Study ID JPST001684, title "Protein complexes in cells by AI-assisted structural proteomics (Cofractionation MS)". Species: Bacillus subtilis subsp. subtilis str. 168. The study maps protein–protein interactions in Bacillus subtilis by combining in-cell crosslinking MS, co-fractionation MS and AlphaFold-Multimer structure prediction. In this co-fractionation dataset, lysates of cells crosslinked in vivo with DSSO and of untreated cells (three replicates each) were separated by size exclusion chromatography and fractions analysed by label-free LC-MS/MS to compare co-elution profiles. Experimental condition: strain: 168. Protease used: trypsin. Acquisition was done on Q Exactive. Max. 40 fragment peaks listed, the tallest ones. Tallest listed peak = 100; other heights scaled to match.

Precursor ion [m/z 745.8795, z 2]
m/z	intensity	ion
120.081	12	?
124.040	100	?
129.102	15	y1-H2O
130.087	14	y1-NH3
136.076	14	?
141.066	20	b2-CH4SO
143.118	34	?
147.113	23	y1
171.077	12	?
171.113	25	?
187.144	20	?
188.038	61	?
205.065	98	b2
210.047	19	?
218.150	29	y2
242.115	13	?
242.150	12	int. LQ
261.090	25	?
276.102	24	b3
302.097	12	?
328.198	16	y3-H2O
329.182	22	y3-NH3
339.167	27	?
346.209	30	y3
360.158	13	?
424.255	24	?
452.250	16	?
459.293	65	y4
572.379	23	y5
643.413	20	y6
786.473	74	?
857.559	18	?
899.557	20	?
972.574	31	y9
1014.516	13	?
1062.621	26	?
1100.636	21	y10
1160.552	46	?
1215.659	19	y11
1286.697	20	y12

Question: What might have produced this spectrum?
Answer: {"GM[Oxidation]ADQDITAILQAK": 0.99}

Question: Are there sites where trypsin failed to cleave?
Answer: There are none.